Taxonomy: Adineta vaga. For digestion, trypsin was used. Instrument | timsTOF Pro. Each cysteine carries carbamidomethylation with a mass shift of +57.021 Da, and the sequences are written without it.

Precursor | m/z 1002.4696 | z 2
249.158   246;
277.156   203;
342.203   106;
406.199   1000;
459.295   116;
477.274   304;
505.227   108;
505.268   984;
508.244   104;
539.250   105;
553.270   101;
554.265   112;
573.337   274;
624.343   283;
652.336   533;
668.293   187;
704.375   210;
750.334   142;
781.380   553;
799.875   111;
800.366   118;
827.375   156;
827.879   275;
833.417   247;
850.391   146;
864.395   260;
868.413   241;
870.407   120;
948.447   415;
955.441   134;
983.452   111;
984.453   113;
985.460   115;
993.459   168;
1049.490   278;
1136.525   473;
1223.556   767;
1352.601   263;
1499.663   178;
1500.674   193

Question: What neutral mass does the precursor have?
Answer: 2002.925 Da = 2 × (m/z − 1.00728).

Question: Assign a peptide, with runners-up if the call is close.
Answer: YIEVFESSTDEMNQALK
Est. probability: 99%

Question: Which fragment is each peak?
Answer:
ion	m/z
b3	406.199
b4	505.268
y11	1223.556
b6	781.380
b5	652.336
y10	1136.525
y8	948.447
a4	477.274
a5	624.343
y9	1049.490
y5	573.337
y12	1352.601
y15^2	864.395
y7	833.417
a2	249.158
b7	868.413
y6	704.375
b2	277.156
y13 M+1	1500.674
y12-NH3^2	668.293
y13	1499.663
parent-H2O^2	993.459
b7-H2O	850.391
y13^2	750.334
b8	955.441
y4	459.295
y14^2	799.875
internal EVFE	505.227
internal IEV	342.203

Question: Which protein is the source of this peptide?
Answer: RRM domain-containing protein (EDS130_LOCUS10303, A0A814A9H8, Adineta ricciae), residues 82 to 98.

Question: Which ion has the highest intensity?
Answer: The ion at m/z 406.199 is b3, corresponding to the first 3 residues (YIE), charge 1+.

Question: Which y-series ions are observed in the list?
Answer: y4, y5, y6, y7, y8, y9, y10, y11, y12, y13, y14 and y15.